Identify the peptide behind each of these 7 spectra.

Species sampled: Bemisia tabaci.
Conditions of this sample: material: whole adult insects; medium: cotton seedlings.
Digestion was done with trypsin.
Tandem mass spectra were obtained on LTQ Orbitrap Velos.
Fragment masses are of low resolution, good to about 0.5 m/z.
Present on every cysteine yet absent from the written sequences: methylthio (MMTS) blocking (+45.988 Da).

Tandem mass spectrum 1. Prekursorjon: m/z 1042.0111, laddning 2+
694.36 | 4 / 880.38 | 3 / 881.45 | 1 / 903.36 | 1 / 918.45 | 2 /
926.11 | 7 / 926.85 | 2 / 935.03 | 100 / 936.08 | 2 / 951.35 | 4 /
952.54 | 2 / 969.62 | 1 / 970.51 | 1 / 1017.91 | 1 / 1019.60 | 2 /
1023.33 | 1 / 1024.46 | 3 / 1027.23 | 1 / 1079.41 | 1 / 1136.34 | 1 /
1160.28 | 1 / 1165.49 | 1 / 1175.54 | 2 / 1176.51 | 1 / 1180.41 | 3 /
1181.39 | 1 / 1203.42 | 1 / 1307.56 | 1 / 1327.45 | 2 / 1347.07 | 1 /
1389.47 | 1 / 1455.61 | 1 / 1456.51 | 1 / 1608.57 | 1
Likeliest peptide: TIPNSDQFTQAWTADFIK
Posterior probability: 90%
Runners-up: none in contention
Calculated monoisotopic mass: 2082.0058 Da
Stretches of unproven order: T1-I2, P3-Q7, T9-Q10, T13-K18
Assigned peaks:
694.36: y6
880.38: y7
881.45: y7 isotope
935.03: y16++
951.35: y8
952.54: y8 isotope
1180.41: y10
1181.39: y10 isotope
1203.42: b11
1327.45: y11
1389.47: b12

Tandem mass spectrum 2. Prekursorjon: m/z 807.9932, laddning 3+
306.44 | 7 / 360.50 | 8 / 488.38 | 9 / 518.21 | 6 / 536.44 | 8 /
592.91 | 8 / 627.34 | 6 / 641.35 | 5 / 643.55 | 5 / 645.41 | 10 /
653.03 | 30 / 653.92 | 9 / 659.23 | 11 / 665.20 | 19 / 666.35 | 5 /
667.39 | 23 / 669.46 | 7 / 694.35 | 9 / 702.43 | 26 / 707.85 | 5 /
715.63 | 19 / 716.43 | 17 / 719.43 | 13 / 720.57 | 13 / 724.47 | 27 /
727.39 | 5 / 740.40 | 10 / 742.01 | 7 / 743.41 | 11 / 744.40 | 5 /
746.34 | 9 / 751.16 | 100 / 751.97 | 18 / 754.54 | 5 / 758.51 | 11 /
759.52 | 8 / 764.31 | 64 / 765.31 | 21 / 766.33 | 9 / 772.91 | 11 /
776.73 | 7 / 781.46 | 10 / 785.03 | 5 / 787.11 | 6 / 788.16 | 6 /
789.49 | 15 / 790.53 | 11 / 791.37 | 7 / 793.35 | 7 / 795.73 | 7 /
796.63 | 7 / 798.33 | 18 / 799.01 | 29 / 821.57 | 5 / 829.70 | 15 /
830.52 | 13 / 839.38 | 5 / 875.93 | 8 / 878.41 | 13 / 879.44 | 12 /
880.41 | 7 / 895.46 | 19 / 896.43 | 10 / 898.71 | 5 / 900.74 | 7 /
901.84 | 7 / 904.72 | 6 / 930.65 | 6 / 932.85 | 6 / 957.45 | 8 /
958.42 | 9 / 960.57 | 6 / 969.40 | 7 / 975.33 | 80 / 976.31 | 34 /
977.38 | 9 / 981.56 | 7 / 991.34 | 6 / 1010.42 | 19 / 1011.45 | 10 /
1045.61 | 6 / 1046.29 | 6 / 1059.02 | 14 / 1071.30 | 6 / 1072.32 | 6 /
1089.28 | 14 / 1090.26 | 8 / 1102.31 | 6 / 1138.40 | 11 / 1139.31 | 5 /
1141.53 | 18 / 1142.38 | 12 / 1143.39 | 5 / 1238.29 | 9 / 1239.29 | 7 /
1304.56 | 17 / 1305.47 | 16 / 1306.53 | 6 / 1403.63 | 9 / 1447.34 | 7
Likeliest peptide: CRPFDKYDLCNPNPCGENAK
Posterior probability: 99%
Runners-up: none in contention
Calculated monoisotopic mass: 2420.9503 Da
Stretches of unproven order: C1-R2, F4-D5, Y7-L9, P14-C15, E17-A19
Assigned peaks:
488.38: y9++
518.21: y5
536.44: b8++ or y10-H2O++
592.91: b9++
665.20: b5
666.35: b5 isotope
667.39: b10++ or y12-H2O++
724.47: b11++
764.31: y7
772.91: b12++
793.35: b6
829.70: b13++
878.41: b14++ or y8
975.33: y9
976.31: y9 isotope
981.56: b16++
1010.42: y17++
1059.02: y18++
1072.32: y10-NH3
1089.28: y10
1090.26: y10 isotope
1138.40: b19++
1238.29: y11
1239.29: y11 isotope

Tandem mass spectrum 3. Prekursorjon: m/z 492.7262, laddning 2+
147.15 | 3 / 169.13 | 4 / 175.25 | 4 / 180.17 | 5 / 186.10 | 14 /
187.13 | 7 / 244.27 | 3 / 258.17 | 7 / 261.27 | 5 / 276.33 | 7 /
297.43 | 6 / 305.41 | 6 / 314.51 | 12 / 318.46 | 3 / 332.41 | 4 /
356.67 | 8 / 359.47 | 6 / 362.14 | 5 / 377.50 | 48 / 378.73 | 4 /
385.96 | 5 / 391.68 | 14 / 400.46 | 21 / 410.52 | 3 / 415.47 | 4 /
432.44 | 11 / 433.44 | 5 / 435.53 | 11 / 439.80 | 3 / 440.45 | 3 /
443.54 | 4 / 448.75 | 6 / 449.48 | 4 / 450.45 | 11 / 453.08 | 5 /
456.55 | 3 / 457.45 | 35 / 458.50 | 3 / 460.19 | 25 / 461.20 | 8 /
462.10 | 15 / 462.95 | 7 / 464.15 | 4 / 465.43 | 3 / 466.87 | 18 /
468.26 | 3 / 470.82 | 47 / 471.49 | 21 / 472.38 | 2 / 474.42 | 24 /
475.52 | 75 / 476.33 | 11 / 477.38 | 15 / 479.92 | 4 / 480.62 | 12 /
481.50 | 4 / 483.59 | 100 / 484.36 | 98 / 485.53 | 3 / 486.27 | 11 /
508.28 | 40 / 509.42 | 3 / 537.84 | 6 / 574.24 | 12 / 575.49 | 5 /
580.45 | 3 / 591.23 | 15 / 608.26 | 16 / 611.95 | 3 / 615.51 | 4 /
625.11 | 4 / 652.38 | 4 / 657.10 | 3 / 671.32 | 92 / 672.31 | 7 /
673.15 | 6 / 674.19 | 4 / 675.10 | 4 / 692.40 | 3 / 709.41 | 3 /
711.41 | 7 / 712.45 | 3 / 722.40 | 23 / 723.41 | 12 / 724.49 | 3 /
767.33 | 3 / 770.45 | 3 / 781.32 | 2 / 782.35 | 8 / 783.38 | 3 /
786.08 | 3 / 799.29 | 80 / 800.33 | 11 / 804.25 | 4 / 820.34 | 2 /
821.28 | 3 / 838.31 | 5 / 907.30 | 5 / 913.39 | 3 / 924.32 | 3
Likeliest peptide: ANQYMTEK
Posterior probability: 99%
Runners-up: none in contention
Calculated monoisotopic mass: 983.4382 Da
Stretches of unproven order: none
Assigned peaks:
147.15: y1
169.13: b2-NH3
186.10: b2
258.17: y2-H2O
377.50: y3
400.46: y6++
457.45: y7++
460.19: b4-NH3
461.20: b4-NH3 isotope
477.38: b4
483.59: parent-H2O++
508.28: y4
509.42: y4 isotope
591.23: b5-NH3
608.26: b5
671.32: y5
672.31: y5 isotope
709.41: b6
799.29: y6
800.33: y6 isotope
820.34: b7-H2O
838.31: b7
913.39: y7

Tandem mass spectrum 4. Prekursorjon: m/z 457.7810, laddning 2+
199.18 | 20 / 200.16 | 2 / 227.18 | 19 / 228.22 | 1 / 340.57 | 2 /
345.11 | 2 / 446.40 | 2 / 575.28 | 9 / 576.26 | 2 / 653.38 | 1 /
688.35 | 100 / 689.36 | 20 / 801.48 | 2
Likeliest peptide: LIIEAIDK
Posterior probability: 98%
Runners-up: none in contention
Calculated monoisotopic mass: 913.5484 Da
Stretches of unproven order: A5-I6, D7-K8
Assigned peaks:
199.18: a2
227.18: b2
345.11: y6++
446.40: y4
575.28: y5
576.26: y5 isotope
653.38: b6
688.35: y6
689.36: y6 isotope
801.48: y7

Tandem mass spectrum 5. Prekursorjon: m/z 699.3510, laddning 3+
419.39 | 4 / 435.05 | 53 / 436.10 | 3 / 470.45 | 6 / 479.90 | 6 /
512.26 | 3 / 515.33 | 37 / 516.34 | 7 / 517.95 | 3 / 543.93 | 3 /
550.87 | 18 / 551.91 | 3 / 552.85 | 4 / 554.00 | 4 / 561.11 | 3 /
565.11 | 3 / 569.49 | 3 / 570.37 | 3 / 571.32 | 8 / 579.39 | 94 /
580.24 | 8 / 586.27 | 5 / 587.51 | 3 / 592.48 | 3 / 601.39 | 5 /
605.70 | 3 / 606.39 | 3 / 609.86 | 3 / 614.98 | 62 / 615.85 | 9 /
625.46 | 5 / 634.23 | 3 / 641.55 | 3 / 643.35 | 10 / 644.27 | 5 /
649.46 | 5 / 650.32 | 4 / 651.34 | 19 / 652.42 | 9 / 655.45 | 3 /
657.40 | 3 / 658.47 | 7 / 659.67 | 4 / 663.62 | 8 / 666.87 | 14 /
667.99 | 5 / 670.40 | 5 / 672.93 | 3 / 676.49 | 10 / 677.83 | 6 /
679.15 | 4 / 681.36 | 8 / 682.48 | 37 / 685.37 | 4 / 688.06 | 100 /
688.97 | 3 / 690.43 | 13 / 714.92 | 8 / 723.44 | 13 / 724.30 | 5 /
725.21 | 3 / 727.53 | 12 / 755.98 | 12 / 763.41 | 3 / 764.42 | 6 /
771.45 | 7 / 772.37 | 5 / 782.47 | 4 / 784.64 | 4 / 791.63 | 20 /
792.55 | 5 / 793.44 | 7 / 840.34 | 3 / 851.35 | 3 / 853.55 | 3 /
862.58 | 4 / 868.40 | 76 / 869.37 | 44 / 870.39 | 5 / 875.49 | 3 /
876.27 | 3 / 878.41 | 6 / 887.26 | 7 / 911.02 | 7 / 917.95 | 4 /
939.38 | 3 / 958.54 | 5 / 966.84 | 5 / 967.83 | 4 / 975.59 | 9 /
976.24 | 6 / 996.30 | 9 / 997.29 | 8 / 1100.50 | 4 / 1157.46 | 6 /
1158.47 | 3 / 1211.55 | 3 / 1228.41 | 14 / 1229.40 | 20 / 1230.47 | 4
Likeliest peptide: LASM[Oxidation]PSGGAVAAAGAPAGGAPAAEK
Posterior probability: 99%
Runners-up: none in contention
Calculated monoisotopic mass: 2095.0368 Da
Stretches of unproven order: L1-G8, A9-A11, A17-G18, P21-E24
Assigned peaks:
435.05: y10++
515.33: y5 or b12++
550.87: b13++
579.39: b14++
586.27: y6
614.98: b15++
643.35: y7
644.27: y7 isotope
681.36: y17-H2O++
690.43: y17++
727.53: b18++
755.98: b19++
771.45: y9
791.63: b20++
868.40: y10
869.37: y10 isotope
939.38: y11
958.54: b11
975.59: b24++
996.30: y12
1100.50: b13
1157.46: b14
1158.47: b14 isotope
1228.41: b15

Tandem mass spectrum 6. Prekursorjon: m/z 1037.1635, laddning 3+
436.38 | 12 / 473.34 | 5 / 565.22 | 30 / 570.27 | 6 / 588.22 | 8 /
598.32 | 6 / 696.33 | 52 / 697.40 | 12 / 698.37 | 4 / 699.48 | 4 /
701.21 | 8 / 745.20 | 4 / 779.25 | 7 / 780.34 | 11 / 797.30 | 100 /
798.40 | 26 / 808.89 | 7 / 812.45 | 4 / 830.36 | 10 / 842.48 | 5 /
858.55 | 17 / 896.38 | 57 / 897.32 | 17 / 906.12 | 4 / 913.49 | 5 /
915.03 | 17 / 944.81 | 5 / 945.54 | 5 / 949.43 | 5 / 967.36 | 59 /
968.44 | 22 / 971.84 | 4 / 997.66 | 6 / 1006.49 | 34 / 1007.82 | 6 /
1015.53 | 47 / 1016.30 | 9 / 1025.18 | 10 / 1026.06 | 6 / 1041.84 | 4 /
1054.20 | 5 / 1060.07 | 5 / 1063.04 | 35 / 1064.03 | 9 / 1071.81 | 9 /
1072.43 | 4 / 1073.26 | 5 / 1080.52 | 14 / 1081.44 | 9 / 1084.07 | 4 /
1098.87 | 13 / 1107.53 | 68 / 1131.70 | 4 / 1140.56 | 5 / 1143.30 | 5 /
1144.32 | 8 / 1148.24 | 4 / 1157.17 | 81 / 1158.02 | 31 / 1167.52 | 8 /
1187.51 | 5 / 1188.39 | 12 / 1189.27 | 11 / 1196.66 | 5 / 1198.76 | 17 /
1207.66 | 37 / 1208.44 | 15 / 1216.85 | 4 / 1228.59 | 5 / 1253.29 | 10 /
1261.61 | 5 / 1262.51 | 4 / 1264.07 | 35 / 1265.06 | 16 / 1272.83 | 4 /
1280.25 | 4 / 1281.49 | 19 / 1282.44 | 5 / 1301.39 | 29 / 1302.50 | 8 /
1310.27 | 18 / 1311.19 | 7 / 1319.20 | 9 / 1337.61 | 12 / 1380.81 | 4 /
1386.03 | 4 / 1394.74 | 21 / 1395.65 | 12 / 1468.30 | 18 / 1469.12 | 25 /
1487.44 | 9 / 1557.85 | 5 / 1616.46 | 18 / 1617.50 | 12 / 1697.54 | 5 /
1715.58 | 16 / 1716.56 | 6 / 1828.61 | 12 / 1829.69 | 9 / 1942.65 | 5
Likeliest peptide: MDLIDLEDDQIDAEVLNSLAVTMENFR
Posterior probability: 99%
Runners-up: none in contention
Calculated monoisotopic mass: 3108.4631 Da
Stretches of unproven order: M1-I4, D9-Q10, D12-A13, N25-F26
Assigned peaks:
436.38: y3
565.22: y4
570.27: b5-H2O
588.22: b5
696.33: y5
697.40: y5 isotope
701.21: b6
779.25: y6-H2O
780.34: y6-NH3
797.30: y6
798.40: y6 isotope
808.89: b14++
830.36: b7
858.55: b15++
896.38: y7
897.32: y7 isotope
915.03: b16++
945.54: b8
949.43: y8-H2O
967.36: y8
968.44: y8 isotope
971.84: b17++
1006.49: b18-H2O++
1015.53: b18++
1063.04: b19-H2O++
1071.81: b19++
1080.52: y9
1081.44: y9 isotope
1107.53: b20++
1140.56: y20++
1157.17: b21++
1167.52: y10
1188.39: b10
1189.27: b10 isotope
1198.76: b22-H2O++
1207.66: b22++
1261.61: y22++
1264.07: b23-H2O++
1281.49: y11
1282.44: y11 isotope
1301.39: b11
1302.50: b11 isotope
1310.27: y23-H2O++
1319.20: y23++
1337.61: b24++
1394.74: y12 or b25++
1468.30: b26++
1487.44: b13
1616.46: b14
1617.50: b14 isotope
1715.58: b15
1716.56: b15 isotope
1828.61: b16
1829.69: b16 isotope
1942.65: b17

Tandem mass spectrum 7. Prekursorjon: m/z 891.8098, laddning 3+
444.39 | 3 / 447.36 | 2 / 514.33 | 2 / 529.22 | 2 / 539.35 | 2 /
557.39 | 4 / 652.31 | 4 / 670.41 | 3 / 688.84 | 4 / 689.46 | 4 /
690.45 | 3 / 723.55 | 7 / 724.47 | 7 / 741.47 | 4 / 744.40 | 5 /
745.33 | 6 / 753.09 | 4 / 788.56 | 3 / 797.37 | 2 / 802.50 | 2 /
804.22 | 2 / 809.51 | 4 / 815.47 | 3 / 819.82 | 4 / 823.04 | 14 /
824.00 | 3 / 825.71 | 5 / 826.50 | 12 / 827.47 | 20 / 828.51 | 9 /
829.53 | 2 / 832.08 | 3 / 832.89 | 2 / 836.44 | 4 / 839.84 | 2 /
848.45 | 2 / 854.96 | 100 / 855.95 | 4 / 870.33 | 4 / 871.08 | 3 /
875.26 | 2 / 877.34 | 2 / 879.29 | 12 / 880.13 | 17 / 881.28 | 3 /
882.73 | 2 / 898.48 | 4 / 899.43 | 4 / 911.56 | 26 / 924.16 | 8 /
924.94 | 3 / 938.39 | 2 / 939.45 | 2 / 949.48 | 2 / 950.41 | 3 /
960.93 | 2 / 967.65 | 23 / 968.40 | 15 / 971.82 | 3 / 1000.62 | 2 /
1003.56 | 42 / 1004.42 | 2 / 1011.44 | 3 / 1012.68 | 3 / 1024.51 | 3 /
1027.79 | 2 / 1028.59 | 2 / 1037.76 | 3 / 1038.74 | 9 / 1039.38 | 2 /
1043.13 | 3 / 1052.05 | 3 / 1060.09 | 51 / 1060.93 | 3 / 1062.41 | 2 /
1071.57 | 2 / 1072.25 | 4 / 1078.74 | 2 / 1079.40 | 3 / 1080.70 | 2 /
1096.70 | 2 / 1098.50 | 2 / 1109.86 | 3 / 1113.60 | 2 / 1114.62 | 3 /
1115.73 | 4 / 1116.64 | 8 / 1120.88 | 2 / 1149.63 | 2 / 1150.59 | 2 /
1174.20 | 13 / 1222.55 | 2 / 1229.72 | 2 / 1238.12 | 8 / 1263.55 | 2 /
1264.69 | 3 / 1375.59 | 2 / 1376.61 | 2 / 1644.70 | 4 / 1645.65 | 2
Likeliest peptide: VLTAEGPEFNGFLAESIAPLVAATQK
Posterior probability: 90%
Runners-up: none in contention
Calculated monoisotopic mass: 2672.4061 Da
Stretches of unproven order: V1-E5, E8-G11, F12-L13, A14-E15, P19-A23, T24-K26
Assigned peaks:
514.33: b5
788.56: b15++
809.51: y8-H2O
823.04: b16-H2O++
827.47: y8
828.51: y8 isotope
832.08: b16++
879.29: b17-H2O++
898.48: y9
924.16: b18++
1003.56: y19++
1052.05: y20++
1115.73: b11
1149.63: b23++
1375.59: b13
1376.61: b13 isotope